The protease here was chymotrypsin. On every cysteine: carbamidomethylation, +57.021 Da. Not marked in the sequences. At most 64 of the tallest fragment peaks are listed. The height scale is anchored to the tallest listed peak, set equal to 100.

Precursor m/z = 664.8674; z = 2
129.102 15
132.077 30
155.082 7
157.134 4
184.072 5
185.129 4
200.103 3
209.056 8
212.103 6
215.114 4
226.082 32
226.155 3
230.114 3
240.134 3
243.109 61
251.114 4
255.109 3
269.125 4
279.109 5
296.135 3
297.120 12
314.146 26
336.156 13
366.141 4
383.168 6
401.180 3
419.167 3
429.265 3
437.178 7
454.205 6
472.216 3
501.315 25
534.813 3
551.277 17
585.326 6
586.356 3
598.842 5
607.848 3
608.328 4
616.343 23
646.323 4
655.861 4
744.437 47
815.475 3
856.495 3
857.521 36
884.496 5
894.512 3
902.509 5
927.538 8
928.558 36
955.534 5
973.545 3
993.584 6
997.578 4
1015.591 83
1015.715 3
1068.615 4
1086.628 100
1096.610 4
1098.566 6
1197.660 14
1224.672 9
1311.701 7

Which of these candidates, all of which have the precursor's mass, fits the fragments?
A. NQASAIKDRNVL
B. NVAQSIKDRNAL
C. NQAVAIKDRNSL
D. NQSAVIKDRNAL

A (NQASAIKDRNVL).

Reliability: 99%
Peak identities:
  157.134 internal AI-28
  185.129 internal AI
  200.103 internal QA
  212.103 internal ASA-18
  215.114 a2
  226.082 b2-17
  230.114 internal ASA
  243.109 b2
  296.135 b3-18
  297.120 b3-17
  314.146 b3
  383.168 b4-18
  401.180 b4
  429.265 y7^2+
  454.205 b5-18
  472.216 b5
  501.315 y4
  534.813 y10-18^2+
  598.842 y11-18^2+
  607.848 y11^2+
  616.343 y5
  655.861 prec-18^2+
  744.437 y6
  857.521 y7
  928.558 y8
  997.578 y9-18
  1015.591 y9
  1068.615 y10-18
  1086.628 y10
  1098.566 b10
  1197.660 y11-17